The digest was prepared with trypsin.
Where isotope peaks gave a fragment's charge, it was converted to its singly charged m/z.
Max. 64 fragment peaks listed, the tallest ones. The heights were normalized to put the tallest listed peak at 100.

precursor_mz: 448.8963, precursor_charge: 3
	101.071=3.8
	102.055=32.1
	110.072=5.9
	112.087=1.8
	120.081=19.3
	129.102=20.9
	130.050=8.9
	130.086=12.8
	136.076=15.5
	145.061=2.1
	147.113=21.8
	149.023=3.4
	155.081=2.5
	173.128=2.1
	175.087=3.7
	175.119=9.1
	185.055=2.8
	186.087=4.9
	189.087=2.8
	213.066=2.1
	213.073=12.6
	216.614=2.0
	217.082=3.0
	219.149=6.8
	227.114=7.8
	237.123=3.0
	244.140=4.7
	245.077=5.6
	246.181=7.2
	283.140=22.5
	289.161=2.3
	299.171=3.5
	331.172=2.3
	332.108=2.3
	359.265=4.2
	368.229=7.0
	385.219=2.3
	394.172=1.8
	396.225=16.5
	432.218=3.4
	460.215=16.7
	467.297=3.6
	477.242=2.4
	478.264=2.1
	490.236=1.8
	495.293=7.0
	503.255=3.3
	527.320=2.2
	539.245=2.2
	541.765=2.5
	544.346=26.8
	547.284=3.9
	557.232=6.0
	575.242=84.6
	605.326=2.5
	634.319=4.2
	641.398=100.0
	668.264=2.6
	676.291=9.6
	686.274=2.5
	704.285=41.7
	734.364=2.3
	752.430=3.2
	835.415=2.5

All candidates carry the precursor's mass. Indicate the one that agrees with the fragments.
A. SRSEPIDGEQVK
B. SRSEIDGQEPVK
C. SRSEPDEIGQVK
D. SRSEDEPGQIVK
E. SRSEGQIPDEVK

Answer: D (SRSEDEPGQIVK). Count the b and y ions that match: 5 for A, 5 for B, 6 for C, 10 for D and 5 for E.

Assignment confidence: 0.99
Annotated peaks: 147.11 y1; 246.18 y2; 359.27 y3; 544.35 y5; 641.40 y6; 244.14 b2; 331.17 b3; 460.22 b4; 575.24 b5; 704.29 b6; 129.10 y1-H2O; 130.09 y1-NH3; 527.32 y5-NH3; 752.43 y7-H2O; 227.11 b2-NH3; 557.23 b5-H2O; 686.27 b6-H2O; 432.22 a4; 676.29 a6; 155.08 internal PG; 186.09 internal GQ; 189.09 internal SE-CO; 217.08 internal SE; 245.08 internal ED; 283.14 internal PGQ; 299.17 internal GQI; 332.11 internal SED; 396.23 internal PGQI; 495.29 internal PGQIV; 101.07 imm Q; 102.06 imm E; 112.09 imm R-NH3